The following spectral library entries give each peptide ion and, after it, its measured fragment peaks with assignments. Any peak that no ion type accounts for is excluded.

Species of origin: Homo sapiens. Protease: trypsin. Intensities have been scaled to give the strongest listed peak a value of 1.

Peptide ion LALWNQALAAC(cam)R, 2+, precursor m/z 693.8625
```
272.1738 0.10 int(LW-CO)
300.1654 0.19 int(LW)
335.1452 0.11 y2
371.2033 0.09 int(ALW)
406.1827 0.19 y3
429.1873 0.06 int(WNQ)
456.2915 0.25 a4
477.2201 0.69 y4
484.2848 0.15 b4
536.7482 0.12 y9-NH3²⁺
545.2668 0.12 y9²⁺
581.3046 0.18 b5-NH3
590.3034 0.92 y5
598.3279 0.26 b5
601.8076 0.12 y10²⁺
661.3390 0.93 y6
709.3542 0.15 b6-NH3
789.3983 0.42 y7
797.4233 0.10 b7
886.4144 0.14 y8-NH3
903.4389 1.00 y8
1089.5143 0.62 y9
1202.5974 0.08 y10
```
Confidence: 99%

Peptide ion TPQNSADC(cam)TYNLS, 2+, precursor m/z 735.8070
```
379.1609 0.22 int(TYN)
441.2002 0.11 b4
479.2040 0.41 y4-NH3
528.2362 0.22 b5
579.2660 0.11 y5-H2O
581.2672 0.16 b6-H2O
599.2690 0.22 b6
714.3017 0.48 b7
726.8029 0.15 parent-H2O²⁺
874.3293 0.31 b8
957.3679 0.58 b9-H2O
975.3773 1.00 b9
1138.4351 0.50 b10
1235.4442 0.26 b11-NH3
1252.4812 0.83 b11
```
Confidence: 98%

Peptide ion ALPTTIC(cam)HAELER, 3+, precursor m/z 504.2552
```
377.6880 0.13 y6²⁺
457.7055 0.45 y7²⁺
514.2496 0.12 y8²⁺
546.2863 0.64 y4
564.7719 0.44 y9²⁺
606.2845 0.13 y10-H2O²⁺
615.2951 0.79 y10²⁺
617.3215 1.00 y5
663.8176 0.34 y11²⁺
754.3829 0.48 y6
914.4107 0.72 y7
```
Confidence: 99%

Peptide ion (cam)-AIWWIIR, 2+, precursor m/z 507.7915
```
214.1516 0.07 a2
242.1463 0.03 b2
271.1737 0.01 y2-NH3
288.1978 0.02 y2
345.1682 0.02 int(WW-CO)
373.1615 0.07 int(WW)
384.2547 0.04 y3-NH3
387.2245 0.02 y5²⁺
400.2290 0.01 a3
401.2815 0.10 y3
428.2288 0.02 b3
570.3375 0.02 y4-NH3
587.3616 0.43 y4
756.4135 0.09 y5-NH3
773.4415 1.00 y5
886.5240 0.08 y6
```
Confidence: 90%